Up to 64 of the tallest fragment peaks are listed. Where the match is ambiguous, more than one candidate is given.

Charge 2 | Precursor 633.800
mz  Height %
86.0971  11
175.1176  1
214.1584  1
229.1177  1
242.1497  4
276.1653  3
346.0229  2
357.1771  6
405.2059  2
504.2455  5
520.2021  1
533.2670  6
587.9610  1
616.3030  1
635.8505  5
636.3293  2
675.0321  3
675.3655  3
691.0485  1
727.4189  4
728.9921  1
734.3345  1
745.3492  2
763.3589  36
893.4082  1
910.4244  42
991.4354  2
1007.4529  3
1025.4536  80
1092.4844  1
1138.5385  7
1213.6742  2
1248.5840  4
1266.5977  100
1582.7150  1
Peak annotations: 175.1176 = y1, 276.1653 = y2, 405.2059 = y3, 533.2670 = y4, 763.3589 = y6, 910.4244 = y7, 1025.4536 = y8, 1138.5385 = y9, 242.1497 = b3, 357.1771 = b4, 504.2455 = b5, 734.3345 = b7, 991.4354 = b9, 1092.4844 = b10, 616.3030 = y5-H2O, 745.3492 = y6-H2O, 1266.5977 = precursor, 229.1177 = int(ID), 86.0971 = imm. L/I
Match: GAIDFETQETR
Conf.: confident
Competing matches: n/a
PTMs: none | Monoisotopic mass: 1265.5888 Da | Bonds covered: 8 of 10 | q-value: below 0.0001 | From protein: Ribonuclease R (rnr, A0A3S4N0A2) | Location: 434-444 | Taxon: Pseudomonas fluorescens | Neutral mass: 1265.585 Da | Order not fixed by the main ion series: G1-A2, E6-T7

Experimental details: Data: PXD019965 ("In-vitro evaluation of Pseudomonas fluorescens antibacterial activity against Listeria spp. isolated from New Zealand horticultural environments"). Sample from Pseudomonas fluorescens. Experimental condition: material: cells; medium: BHI broth; time: 24 h growth; extract: whole-cell lysate, tryptic digest. Peptides were produced with trypsin as the protease. Recorded on TripleTOF 6600.